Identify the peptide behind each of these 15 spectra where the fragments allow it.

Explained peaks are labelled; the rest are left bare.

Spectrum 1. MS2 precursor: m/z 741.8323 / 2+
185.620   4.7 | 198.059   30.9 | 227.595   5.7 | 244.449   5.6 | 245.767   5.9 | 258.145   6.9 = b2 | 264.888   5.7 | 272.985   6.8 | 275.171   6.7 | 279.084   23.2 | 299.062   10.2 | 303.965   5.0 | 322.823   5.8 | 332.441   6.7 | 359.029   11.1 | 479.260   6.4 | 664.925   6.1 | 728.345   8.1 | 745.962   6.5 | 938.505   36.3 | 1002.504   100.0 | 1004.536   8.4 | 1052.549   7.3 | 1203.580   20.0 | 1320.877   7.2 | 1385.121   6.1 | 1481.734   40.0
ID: KEM[Oxidation]QQIEEEM[Oxidation]R [60%]

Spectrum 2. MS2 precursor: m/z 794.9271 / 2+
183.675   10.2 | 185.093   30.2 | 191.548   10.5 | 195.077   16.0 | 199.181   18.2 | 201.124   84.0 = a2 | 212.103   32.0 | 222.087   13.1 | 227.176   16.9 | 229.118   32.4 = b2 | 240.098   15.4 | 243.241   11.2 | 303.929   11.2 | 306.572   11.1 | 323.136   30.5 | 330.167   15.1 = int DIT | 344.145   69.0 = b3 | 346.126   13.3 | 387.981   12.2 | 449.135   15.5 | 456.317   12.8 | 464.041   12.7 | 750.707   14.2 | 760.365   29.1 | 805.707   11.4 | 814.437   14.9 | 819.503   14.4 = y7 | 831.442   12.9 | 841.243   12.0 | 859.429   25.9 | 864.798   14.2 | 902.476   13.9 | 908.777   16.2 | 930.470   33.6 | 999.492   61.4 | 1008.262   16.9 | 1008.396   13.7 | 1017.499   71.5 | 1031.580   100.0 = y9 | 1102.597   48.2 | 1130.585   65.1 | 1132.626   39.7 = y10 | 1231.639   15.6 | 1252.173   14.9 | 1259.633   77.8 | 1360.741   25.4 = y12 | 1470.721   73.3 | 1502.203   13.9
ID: DIDITPDFLIEVAK [90%]
Explained intensity: 28%; Order not fixed by the main ion series: D1-I2, P6-D7, F8-K14

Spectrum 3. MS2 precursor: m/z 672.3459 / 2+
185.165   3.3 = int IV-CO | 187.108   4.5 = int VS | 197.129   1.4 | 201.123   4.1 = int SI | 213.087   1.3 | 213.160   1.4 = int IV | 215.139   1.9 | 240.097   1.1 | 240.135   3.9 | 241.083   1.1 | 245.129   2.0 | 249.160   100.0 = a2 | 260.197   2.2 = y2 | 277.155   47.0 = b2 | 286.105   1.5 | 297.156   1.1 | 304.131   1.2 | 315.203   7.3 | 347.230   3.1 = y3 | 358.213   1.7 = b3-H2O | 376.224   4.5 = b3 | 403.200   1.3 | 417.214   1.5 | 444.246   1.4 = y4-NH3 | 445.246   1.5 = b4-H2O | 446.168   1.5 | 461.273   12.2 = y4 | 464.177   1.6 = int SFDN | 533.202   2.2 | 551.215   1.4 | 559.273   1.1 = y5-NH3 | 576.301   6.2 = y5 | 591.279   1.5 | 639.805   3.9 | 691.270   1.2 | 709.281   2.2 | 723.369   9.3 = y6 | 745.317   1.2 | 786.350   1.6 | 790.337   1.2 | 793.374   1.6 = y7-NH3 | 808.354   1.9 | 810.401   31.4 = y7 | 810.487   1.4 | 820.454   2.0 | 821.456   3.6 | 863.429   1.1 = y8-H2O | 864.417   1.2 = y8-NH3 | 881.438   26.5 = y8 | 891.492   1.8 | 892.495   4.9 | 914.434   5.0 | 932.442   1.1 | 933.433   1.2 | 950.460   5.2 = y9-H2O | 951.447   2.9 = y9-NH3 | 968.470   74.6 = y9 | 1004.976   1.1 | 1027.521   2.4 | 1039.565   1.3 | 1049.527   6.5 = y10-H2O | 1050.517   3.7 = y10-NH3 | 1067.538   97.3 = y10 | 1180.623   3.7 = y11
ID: YIVSASFDNSIK [99%]
Explained intensity: 86%; Order not fixed by the main ion series: I11-K12

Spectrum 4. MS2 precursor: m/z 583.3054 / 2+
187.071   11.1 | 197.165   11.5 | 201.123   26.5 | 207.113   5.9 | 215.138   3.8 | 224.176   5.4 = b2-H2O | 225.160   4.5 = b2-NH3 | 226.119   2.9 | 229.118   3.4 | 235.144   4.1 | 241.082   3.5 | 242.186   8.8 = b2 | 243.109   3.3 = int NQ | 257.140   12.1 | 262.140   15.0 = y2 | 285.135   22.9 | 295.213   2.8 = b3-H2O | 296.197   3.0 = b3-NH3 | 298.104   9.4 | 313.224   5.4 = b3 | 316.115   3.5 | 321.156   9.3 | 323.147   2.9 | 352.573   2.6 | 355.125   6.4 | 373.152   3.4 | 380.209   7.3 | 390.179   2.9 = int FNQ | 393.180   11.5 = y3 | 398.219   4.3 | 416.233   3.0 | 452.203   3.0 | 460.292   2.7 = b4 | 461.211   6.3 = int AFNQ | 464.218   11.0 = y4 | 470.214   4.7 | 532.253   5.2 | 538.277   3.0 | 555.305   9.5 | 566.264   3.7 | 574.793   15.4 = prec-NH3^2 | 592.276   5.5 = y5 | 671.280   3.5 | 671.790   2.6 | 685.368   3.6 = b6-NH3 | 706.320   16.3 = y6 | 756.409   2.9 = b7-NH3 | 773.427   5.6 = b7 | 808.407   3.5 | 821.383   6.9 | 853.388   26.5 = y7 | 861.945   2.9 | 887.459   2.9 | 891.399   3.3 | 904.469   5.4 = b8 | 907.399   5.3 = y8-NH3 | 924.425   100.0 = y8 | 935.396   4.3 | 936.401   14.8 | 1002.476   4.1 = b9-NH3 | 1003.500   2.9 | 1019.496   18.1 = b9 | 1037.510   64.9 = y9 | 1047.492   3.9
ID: KLAFNQAMDK [99%]
Explained intensity: 60%; Order not fixed by the main ion series: none

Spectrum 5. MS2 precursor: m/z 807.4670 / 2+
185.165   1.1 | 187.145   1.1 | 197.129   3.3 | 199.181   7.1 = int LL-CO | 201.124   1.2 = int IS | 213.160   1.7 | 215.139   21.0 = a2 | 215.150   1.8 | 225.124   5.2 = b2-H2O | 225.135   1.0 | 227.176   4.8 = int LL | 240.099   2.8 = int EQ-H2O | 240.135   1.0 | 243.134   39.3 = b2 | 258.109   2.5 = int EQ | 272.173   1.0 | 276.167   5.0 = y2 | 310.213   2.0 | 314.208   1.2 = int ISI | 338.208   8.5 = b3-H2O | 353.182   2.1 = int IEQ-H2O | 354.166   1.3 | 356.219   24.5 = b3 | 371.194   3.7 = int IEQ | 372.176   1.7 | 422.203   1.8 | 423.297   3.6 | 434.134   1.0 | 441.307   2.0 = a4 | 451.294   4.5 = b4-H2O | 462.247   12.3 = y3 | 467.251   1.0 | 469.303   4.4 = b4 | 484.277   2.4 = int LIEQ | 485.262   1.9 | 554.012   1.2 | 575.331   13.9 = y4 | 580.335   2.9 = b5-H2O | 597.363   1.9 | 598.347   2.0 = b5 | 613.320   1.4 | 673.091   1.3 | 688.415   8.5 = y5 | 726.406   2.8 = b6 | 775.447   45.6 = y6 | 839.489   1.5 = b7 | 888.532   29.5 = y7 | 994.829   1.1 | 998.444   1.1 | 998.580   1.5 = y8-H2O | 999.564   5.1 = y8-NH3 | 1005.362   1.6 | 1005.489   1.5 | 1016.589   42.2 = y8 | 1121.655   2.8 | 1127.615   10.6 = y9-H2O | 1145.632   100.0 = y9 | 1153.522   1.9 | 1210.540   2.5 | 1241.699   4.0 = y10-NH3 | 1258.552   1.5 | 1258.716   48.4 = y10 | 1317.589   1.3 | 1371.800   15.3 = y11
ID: ELLIEQISILWTR [99%]
Explained intensity: 91%; Order not fixed by the main ion series: E1-L2, T12-R13

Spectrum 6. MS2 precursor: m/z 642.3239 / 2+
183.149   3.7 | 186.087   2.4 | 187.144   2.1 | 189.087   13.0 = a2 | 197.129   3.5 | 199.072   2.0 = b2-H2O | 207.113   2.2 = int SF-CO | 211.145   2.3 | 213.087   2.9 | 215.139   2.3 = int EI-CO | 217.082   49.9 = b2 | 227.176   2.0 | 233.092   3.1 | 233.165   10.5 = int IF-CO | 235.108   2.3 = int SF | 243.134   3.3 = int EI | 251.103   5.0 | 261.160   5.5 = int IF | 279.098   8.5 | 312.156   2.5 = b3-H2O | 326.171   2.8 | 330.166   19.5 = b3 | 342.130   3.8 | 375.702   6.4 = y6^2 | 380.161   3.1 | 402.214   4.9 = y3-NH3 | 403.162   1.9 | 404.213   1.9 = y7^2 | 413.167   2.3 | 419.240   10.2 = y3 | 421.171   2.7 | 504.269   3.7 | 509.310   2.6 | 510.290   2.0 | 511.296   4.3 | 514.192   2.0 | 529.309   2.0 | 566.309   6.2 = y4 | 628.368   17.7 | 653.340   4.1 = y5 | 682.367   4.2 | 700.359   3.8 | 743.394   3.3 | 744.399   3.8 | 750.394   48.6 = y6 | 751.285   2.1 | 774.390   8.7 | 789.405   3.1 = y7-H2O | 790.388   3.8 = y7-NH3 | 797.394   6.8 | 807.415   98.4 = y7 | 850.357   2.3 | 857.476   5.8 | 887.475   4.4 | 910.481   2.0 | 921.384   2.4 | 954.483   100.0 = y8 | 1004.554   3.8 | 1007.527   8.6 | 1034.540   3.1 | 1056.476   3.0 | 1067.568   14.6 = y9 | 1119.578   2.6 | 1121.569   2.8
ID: SEIFGPSFPFR [99%]
Explained intensity: 72%; Order not fixed by the main ion series: S1-E2, P9-R11

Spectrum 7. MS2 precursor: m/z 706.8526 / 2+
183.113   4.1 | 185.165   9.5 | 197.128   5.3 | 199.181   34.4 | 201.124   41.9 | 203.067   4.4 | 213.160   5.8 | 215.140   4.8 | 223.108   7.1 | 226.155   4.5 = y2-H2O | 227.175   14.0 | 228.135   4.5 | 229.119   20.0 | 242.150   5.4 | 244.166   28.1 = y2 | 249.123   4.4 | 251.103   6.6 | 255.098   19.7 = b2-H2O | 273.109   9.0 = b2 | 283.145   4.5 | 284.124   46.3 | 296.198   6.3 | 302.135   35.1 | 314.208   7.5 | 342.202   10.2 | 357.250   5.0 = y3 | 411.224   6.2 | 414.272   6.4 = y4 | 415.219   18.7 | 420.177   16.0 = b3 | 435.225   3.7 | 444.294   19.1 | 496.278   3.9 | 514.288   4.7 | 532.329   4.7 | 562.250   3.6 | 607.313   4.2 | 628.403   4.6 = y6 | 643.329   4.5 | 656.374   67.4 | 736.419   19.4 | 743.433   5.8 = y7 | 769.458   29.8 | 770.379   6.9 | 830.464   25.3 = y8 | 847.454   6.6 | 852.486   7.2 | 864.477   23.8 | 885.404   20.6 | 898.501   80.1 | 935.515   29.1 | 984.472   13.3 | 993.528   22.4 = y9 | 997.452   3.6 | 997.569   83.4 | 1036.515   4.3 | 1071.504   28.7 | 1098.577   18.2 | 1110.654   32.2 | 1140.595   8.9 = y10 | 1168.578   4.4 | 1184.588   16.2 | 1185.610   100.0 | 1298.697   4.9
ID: [Acetyl]-TEFYSDTIGLPK [90%]
Explained intensity: 14%; Order not fixed by the main ion series: T1-E2, T7-I8, P11-K12

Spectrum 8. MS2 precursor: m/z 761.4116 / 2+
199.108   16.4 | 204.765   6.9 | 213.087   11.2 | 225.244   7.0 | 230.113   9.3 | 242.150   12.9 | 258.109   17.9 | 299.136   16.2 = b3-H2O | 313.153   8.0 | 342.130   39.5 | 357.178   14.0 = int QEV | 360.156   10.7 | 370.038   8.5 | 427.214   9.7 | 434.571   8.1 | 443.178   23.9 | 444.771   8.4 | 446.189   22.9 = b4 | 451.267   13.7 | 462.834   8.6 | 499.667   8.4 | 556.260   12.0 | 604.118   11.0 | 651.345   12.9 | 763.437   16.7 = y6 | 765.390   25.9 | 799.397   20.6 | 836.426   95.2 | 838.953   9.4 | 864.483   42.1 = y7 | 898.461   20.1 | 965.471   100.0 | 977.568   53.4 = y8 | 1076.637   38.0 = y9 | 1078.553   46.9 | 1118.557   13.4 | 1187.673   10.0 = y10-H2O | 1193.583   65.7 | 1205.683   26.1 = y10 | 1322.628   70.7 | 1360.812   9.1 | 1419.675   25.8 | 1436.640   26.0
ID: STQEVITFENLLK [90%]
Explained intensity: 23%; Order not fixed by the main ion series: S1-Q3, F8-K13

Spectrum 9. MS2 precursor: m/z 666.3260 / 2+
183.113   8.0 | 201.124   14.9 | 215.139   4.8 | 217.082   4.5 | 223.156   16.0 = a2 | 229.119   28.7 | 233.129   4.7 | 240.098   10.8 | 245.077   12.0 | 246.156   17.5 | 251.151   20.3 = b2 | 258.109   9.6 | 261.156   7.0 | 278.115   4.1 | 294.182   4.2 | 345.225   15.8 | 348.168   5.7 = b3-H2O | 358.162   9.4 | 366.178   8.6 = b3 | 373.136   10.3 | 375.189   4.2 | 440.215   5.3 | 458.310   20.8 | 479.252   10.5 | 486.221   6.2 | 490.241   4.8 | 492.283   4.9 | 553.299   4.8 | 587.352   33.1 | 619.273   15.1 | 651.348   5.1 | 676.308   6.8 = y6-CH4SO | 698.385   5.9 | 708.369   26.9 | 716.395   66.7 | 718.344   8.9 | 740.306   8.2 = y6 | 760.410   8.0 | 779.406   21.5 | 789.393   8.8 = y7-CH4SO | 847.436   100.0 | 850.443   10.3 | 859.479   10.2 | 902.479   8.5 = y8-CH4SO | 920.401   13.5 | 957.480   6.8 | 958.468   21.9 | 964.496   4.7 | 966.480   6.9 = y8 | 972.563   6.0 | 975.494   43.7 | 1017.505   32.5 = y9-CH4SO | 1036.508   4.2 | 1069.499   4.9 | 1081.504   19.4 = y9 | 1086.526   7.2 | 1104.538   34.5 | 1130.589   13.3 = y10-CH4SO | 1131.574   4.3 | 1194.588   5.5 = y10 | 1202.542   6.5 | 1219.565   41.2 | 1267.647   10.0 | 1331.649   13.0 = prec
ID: HLDLIADM[Oxidation]MTR [55%] or HLDLIADMM[Oxidation]TR [35%]
The site of the modification is ambiguous.

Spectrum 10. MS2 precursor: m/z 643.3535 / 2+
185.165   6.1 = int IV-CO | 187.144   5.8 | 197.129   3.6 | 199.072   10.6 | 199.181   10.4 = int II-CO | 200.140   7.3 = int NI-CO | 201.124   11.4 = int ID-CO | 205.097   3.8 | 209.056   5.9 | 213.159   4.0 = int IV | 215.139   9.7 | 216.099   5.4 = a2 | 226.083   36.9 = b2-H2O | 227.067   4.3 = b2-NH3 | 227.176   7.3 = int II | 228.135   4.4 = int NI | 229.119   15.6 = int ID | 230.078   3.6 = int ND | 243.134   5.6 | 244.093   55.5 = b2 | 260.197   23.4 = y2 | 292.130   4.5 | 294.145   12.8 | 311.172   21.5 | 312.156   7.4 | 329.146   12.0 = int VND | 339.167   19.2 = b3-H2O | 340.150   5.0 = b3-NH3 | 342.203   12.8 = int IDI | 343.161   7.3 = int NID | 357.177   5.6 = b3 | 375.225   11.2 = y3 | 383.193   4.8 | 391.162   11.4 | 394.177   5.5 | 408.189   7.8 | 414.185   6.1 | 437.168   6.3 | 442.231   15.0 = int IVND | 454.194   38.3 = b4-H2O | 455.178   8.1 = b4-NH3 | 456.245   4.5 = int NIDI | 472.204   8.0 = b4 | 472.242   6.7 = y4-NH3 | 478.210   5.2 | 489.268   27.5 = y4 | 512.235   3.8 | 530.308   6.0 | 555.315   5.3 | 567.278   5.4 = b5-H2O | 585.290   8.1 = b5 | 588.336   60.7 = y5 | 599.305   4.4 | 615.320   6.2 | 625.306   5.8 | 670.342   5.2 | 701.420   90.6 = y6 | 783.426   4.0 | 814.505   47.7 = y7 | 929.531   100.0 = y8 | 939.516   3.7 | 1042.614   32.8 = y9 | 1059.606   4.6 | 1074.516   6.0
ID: ENIDIIVNDLK [99%]
Explained intensity: 79%; Order not fixed by the main ion series: E1-N2, L10-K11

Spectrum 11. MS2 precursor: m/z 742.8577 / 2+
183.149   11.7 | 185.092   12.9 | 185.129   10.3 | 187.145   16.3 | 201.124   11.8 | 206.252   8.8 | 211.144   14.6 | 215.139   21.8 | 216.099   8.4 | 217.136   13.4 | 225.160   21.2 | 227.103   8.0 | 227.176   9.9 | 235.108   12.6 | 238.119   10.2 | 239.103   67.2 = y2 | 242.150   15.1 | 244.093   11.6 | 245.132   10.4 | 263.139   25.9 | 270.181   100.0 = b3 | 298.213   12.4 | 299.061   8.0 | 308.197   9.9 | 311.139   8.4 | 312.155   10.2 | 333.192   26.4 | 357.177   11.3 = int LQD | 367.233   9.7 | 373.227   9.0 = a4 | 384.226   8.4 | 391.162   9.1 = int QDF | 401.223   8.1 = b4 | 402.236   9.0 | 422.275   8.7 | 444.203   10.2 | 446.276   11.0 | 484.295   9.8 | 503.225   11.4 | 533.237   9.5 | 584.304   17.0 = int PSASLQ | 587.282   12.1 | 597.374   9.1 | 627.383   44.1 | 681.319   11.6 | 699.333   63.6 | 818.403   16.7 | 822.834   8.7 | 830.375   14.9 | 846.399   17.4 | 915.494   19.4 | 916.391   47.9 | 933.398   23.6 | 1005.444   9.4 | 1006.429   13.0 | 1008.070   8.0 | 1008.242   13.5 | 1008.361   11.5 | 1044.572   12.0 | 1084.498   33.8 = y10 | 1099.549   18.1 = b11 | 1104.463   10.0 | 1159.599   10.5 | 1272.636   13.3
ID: GVLMPSASLQDFYG [90%]
Explained intensity: 25%; Order not fixed by the main ion series: G1-L3, P5-D11, Y13-G14

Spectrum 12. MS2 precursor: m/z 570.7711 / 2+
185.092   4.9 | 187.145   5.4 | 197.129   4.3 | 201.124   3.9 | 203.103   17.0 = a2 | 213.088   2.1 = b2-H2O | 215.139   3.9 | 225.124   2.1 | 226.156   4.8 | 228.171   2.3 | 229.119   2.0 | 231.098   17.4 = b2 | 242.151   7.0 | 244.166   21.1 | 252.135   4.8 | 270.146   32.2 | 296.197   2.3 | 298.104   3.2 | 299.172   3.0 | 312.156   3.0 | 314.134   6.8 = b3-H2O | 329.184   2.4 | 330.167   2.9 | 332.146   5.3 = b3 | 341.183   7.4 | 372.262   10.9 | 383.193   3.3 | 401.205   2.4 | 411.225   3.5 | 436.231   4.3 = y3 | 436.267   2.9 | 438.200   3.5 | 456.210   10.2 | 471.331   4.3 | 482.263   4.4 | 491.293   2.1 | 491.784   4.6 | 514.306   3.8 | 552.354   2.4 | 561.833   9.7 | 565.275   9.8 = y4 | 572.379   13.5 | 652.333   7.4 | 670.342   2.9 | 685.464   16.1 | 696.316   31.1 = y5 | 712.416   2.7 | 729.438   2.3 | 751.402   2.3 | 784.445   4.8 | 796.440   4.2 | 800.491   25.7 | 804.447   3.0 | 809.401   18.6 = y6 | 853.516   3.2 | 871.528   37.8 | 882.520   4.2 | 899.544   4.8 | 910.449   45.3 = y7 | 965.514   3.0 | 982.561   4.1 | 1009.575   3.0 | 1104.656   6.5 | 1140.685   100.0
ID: TETLMENFR [99%]
Explained intensity: 26%; Order not fixed by the main ion series: T1-E2, N7-R9

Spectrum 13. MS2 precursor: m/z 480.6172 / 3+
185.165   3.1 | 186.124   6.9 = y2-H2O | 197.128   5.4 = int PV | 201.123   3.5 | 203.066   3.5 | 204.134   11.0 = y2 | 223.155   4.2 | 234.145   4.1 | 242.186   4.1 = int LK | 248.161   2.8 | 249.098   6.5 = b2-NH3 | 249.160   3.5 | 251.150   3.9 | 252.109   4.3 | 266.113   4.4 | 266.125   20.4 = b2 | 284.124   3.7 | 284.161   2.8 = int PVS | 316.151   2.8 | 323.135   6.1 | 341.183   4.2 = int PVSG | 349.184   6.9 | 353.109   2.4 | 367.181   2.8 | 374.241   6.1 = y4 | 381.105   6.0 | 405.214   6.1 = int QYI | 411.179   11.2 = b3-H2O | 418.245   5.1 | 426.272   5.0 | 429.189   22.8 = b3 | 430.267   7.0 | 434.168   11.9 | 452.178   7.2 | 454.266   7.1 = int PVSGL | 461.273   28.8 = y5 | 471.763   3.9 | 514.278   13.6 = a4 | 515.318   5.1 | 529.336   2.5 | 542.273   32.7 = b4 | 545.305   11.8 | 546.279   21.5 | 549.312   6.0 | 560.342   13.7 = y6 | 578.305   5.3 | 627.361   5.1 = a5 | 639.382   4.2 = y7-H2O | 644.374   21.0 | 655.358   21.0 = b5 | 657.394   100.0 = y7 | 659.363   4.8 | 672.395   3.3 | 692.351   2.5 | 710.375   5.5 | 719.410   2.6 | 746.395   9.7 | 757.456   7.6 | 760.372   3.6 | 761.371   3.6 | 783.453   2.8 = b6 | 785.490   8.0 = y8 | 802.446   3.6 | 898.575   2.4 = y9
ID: HQYILKPVSGLGK [99%]
Explained intensity: 60%; Order not fixed by the main ion series: H1-Q2, G10-L11, G12-K13

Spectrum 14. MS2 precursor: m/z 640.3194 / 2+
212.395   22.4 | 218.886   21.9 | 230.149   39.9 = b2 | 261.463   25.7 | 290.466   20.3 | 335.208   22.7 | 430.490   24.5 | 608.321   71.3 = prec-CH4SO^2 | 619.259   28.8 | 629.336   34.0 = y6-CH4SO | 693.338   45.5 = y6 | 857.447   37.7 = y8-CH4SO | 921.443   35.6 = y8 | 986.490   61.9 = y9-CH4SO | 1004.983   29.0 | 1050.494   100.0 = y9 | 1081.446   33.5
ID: TKEDINASVM[Oxidation]R [90%]
Explained intensity: 65%; Order not fixed by the main ion series: T1-K2, D4-I5, N6-R11

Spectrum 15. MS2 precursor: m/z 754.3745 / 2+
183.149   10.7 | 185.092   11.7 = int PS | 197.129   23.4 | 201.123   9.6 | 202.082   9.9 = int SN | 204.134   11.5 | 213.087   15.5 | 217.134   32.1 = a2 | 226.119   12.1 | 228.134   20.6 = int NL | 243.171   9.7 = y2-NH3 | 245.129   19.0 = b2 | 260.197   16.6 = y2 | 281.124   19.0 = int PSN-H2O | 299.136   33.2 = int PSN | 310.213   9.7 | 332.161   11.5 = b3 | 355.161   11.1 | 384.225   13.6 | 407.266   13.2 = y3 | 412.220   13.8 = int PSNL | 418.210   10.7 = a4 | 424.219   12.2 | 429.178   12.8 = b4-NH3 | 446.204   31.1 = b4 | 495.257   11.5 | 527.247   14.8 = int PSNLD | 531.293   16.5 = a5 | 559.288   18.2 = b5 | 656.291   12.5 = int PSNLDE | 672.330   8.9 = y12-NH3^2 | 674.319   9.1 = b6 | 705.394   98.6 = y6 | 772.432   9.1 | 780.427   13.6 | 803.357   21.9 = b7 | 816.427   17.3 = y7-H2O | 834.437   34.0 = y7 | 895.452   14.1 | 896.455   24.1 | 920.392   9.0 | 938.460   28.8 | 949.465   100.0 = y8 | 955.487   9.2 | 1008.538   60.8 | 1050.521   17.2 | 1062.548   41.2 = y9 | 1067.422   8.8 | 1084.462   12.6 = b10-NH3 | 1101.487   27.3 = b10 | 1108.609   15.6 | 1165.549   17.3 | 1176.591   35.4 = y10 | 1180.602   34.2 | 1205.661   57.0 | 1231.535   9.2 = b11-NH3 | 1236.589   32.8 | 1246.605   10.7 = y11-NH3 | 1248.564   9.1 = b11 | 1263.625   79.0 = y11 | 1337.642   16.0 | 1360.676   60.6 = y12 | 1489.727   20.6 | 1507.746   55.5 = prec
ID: FPSNLDEPSNFIK [99%]
Explained intensity: 64%; Order not fixed by the main ion series: P8-N10, I12-K13

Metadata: Organism(s): Saccharomyces cerevisiae. The study asks whether structural motifs in yeast nucleoporins drive co-translational assembly of nuclear pore subcomplexes. Quantitative mass spectrometry of StrepII-tagged Nsp1 pull-downs compared complex composition between Nup57 wild-type and Nup57 mutant strains (alpha-beta domain deletion and CCS1 chimeras with Nup82). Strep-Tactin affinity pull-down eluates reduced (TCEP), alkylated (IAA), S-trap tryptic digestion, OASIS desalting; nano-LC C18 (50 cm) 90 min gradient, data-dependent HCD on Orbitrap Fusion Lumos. Digestion: trypsin. Recorded on Orbitrap Fusion Lumos. Fragments with a clear isotope pattern were recalculated as singly charged ions.